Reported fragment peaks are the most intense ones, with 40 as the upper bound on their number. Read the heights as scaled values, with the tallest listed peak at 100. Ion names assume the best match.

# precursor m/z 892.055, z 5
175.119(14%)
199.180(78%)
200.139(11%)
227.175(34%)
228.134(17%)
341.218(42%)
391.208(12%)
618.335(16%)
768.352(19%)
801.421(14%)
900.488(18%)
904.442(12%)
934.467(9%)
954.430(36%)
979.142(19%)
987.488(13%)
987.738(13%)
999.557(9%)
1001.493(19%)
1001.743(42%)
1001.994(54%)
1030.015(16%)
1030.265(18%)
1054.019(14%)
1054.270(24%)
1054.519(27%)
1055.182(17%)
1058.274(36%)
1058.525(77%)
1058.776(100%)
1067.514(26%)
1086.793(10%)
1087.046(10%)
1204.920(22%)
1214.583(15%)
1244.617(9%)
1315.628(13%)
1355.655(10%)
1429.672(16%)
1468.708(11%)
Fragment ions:
mz,ion
175.119,y1
199.180,a2
227.175,b2
341.218,b3
391.208,internal GPVH
768.352,y6
954.430,y7
979.142,y25+++
1067.514,y8
1204.920,y32+++
1214.583,y9
1315.628,y10
1355.655,y23++
1429.672,y11
Putative peptide: IINLGPVHPGPLSPEPQPMGVRVICGHCKNTFLWTEFTDR [0.90]
Modified residues: none; Molecular formula: C201H311N55O54S3; Cleavages seen: 12 of 39; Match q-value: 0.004; Observed mass: 4455.239 Da; Order taken from the database: L4-H8, P9-E15, P16-Q17, P18-K29, T35-D39

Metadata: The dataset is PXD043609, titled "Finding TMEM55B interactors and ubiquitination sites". The sample was prepared from Homo sapiens. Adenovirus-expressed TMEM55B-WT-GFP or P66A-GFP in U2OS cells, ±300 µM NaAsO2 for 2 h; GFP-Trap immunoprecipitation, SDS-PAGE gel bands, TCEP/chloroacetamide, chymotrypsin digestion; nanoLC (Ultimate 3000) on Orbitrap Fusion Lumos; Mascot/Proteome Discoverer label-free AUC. Recorded for this sample: strain: U2OS; material: cells; genotype: overexpression of TMEM55B-GFP; extract: GFP immunoprecipitation, gel bands. MS instrument: Orbitrap Fusion Lumos | fragmentation: HCD.